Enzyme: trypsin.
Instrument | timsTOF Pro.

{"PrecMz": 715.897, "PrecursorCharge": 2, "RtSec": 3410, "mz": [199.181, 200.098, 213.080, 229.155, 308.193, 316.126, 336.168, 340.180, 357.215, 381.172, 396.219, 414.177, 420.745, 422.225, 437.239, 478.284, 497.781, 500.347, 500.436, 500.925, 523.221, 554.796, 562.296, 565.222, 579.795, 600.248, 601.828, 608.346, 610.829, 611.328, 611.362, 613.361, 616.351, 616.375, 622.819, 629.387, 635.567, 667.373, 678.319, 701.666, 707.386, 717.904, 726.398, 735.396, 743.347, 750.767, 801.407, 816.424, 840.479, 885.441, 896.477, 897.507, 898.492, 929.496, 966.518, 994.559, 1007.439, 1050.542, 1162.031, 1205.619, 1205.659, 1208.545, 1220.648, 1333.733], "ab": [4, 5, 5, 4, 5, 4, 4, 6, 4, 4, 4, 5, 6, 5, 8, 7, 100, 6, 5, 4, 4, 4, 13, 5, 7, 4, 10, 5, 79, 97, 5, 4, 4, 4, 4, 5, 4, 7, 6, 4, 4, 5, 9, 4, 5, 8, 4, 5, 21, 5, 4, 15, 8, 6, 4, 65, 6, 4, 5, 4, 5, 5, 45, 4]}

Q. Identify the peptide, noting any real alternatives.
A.
1. PIPEPGPNEVLLR, very strong, 99%

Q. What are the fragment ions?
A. 308.193 -> b3+, 340.180 -> internal-IPE, 381.172 -> internal-PEPG, 420.745 -> y7++, 437.239 -> b4+, 497.781 -> y9++, 500.347 -> y4+, 562.296 -> y10++, 601.828 -> y11-H2O++, 610.829 -> y11++, 611.328 -> y11++ 13C, 629.387 -> y5+, 667.373 -> y12++, 707.386 -> precursor-NH3++, 726.398 -> y6-NH3+, 840.479 -> y7+, 897.507 -> y8+, 994.559 -> y9+, 1220.648 -> y11+, 1333.733 -> y12+

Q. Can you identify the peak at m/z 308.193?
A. Ion b3+ is the peak at m/z 308.193: the first 3 residues (PIP), charge 1+.

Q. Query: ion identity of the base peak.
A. m/z 497.781 represents y9++, namely the last 9 residues (PGPNEVLLR), charge 2+.